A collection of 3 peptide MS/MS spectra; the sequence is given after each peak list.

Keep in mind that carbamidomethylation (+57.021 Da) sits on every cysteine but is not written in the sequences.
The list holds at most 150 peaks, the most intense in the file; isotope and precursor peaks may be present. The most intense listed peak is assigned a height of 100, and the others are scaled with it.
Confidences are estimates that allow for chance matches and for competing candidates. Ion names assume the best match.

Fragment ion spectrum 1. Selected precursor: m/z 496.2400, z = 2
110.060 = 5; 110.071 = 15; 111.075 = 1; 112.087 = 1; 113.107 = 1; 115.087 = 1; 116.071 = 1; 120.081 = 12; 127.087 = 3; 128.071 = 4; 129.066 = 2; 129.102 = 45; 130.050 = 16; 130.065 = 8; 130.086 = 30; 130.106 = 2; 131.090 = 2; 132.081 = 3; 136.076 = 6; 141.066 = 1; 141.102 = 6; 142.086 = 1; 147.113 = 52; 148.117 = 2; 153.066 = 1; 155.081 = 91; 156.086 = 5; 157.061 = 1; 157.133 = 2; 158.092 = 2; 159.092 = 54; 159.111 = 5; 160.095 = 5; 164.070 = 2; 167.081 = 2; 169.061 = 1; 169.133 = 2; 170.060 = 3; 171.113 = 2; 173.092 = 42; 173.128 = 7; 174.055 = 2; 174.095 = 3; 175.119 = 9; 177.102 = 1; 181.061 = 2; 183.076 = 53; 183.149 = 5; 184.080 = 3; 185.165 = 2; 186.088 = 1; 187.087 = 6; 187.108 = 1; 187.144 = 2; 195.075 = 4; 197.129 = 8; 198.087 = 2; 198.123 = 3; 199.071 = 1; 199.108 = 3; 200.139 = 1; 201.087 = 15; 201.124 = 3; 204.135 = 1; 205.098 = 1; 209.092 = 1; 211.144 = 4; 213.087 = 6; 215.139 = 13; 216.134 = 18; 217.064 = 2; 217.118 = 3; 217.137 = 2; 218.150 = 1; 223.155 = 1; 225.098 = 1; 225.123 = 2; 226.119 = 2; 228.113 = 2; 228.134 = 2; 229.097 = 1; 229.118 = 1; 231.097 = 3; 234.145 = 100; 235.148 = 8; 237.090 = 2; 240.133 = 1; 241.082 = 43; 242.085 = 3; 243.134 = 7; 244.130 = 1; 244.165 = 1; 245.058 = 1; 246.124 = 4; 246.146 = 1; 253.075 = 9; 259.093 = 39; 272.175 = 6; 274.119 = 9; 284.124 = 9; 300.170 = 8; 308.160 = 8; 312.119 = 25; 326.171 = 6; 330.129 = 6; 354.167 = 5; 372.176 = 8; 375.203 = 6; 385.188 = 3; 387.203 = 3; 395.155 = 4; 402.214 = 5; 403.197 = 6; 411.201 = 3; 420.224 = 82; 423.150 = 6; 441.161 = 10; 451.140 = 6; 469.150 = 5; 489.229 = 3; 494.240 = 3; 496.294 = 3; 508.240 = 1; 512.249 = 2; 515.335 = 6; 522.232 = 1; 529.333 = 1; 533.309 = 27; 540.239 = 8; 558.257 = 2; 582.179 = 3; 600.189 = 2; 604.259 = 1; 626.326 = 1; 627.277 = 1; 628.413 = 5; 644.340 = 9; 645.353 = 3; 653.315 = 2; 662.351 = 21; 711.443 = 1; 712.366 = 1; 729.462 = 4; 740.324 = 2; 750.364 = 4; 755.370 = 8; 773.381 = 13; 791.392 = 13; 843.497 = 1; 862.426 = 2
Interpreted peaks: 147.113 is y1 +K | 234.145 is y2 +S | 420.224 is y3 +W | 533.309 is y4 +I | 662.351 is y5 +E | 791.392 is y6 +E | 862.426 is y7 +A | 201.087 is b2 +EA | 330.129 is b3 +E | 129.102 is y1-18 | 130.086 is y1-17 | 216.134 is y2-18 | 217.118 is y2-17 | 402.214 is y3-18 | 403.197 is y3-17 | 644.340 is y5-18 | 773.381 is y6-18 | 183.076 is b2-18 | 312.119 is b3-18 | 441.161 is b4-18 | 740.324 is b6-18 | 173.092 is a2 | 215.139 is int EI-28 | 225.123 is int EI-18 | 231.097 is int EE-28 | 241.082 is int EE-18 | 243.134 is int EI | 246.124 is int WS-28 | 259.093 is int EE | 272.175 is int IW-28 | 274.119 is int WS | 300.170 is int IW | 354.167 is int EEI-18 | 372.176 is int EEI | 387.203 is int IWS | 558.257 is int EEIW | 159.092 is imm. W | 131.090 is y1-17 M+1 | 148.117 is y1 M+1 | 160.095 is imm. W M+1 | 174.095 is a2 M+1 | 184.080 is b2-18 M+1 | 217.137 is y2-18 M+1 | 235.148 is y2 M+1 | 242.085 is int EE-18 M+1
Peptide call: EAEEIWSK [99%]

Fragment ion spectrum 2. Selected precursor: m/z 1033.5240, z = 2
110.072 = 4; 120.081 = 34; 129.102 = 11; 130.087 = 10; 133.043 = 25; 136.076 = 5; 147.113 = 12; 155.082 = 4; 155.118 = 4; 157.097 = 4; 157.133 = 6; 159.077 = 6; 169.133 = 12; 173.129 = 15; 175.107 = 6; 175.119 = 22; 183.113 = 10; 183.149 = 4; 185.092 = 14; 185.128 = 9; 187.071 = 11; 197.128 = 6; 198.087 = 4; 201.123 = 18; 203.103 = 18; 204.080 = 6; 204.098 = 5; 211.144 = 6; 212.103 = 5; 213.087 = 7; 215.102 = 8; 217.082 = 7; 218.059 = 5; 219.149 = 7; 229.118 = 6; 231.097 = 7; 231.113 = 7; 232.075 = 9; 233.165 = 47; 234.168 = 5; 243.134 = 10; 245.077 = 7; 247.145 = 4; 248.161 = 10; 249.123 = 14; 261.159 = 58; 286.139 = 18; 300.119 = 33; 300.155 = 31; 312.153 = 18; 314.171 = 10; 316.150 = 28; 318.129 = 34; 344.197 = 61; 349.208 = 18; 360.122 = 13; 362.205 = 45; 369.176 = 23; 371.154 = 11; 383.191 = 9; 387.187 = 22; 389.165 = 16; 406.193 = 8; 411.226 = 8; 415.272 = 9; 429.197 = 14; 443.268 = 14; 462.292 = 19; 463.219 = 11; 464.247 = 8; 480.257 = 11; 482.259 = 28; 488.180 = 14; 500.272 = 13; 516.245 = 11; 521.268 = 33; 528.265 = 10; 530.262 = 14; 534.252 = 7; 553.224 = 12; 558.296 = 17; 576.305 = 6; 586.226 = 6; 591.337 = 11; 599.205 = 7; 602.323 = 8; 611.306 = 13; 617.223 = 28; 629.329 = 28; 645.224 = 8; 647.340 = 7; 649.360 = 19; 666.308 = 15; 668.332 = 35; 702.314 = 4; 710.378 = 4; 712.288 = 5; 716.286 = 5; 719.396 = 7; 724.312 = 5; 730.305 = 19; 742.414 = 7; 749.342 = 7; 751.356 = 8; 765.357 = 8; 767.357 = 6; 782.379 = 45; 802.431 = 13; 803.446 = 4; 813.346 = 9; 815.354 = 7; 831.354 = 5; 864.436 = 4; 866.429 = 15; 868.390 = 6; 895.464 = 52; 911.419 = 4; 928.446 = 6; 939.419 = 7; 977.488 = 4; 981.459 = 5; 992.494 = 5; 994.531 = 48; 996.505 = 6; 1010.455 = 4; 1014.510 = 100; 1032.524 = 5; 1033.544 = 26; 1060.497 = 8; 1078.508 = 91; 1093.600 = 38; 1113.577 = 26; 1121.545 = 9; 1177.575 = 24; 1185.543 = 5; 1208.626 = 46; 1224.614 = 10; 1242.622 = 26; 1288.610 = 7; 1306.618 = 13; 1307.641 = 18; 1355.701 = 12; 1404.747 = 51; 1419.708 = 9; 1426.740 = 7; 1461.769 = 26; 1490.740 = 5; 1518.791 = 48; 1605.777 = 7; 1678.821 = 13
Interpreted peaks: 147.113 is y1 +K | 248.161 is y2 +T | 349.208 is y3 +T | 462.292 is y4 +L | 591.337 is y5 +E | 719.396 is y6 +Q | 866.429 is y7 +M[+15.9949] | 981.459 is y8 +D | 1078.508 is y9 +P | 1177.575 is y10 +V | 1306.618 is y11 +E | 1419.708 is y12 +I | 1490.740 is y13 +A | 1605.777 is y14 +D | 261.159 is b2 +LF | 362.205 is b3 +T | 576.305 is b5 +VD | 647.340 is b6 +A | 129.102 is y1-18 | 130.087 is y1-17 | 802.431 is y7-64 | 1014.510 is y9-64 | 1060.497 is y9-18 | 1113.577 is y10-64 | 1242.622 is y11-64 | 1288.610 is y11-18 | 1355.701 is y12-64 | 1426.740 is y13-64 | 344.197 is b3-18 | 443.268 is b4-18 | 558.296 is b5-18 | 629.329 is b6-18 | 742.414 is b7-18 | 233.165 is a2 | 286.139 is int VDA | 300.155 is int DAI | 312.153 is int VPD | 314.171 is int AIE | 316.150 is int TVD | 360.122 is int PDM[+15.9949] | 387.187 is int TVDA | 429.197 is int DAIE | 463.219 is int FTVD | 488.180 is int PDM[+15.9949]Q | 617.223 is int PDM[+15.9949]QE | 730.305 is int PDM[+15.9949]QEL | 120.081 is imm. F | 234.168 is a2 M+1
Peptide call: LFTVDAIEVPDM[+15.9949]QELTTK [99%]

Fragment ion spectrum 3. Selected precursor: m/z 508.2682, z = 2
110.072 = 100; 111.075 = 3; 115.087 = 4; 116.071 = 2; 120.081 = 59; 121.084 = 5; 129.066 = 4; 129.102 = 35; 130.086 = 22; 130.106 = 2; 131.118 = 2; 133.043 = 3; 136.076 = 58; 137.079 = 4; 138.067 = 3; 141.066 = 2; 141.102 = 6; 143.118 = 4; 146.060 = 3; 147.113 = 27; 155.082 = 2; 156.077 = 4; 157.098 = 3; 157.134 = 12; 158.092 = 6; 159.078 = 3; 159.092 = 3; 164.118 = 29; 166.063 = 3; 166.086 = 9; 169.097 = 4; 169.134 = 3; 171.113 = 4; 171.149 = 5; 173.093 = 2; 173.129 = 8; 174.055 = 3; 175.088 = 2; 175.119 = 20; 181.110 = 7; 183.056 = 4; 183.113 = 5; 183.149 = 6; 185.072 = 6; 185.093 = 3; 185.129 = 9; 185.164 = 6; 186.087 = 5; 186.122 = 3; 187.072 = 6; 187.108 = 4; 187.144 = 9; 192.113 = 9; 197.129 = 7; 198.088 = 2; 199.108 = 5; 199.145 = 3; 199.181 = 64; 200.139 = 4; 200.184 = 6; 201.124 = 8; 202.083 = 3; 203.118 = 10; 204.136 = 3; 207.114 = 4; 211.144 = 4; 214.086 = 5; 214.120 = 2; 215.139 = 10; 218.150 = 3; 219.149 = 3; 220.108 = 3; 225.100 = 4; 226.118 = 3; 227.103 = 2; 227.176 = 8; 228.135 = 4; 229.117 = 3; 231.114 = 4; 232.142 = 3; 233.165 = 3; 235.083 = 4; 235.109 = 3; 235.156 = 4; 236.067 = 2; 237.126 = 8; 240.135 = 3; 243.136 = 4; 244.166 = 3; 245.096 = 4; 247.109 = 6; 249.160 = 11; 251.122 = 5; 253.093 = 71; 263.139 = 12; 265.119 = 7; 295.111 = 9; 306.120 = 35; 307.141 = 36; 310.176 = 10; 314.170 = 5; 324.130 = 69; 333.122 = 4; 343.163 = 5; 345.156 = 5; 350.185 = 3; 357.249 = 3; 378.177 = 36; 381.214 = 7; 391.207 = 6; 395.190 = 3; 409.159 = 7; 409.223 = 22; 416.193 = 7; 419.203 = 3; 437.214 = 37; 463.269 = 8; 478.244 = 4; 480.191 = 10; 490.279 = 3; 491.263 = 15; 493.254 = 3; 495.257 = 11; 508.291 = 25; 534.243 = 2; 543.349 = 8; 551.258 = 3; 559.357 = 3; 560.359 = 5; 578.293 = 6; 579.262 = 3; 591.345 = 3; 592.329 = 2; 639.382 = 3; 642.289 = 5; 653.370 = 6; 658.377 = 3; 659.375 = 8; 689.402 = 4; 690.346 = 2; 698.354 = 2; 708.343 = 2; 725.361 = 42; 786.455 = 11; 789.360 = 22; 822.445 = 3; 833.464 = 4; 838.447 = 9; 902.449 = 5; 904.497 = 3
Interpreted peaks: 147.113 is y1 +K | 310.176 is y2 +Y | 381.214 is y3 +A | 495.257 is y4 +N | 642.289 is y5 +M[+15.9949] | 789.360 is y6 +F | 902.449 is y7 +I | 227.176 is b2 +II | 129.102 is y1-18 | 130.086 is y1-17 | 578.293 is y5-64 | 725.361 is y6-64 | 838.447 is y7-64 | 199.181 is a2 | 333.122 is int M[+15.9949]NA | 480.191 is int FM[+15.9949]NA | 120.081 is imm. F | 136.076 is imm. Y | 121.084 is imm. F M+1 | 130.106 is y1-18 M+1 | 137.079 is imm. Y M+1 | 200.184 is a2 M+1
Peptide call: IIFM[+15.9949]NAYK [99%]

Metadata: Organisms in this study: Spodoptera frugiperda and Trichoplusia ni. Protein cleavage by trypsin. Note that fragments of known charge are reported as if singly charged.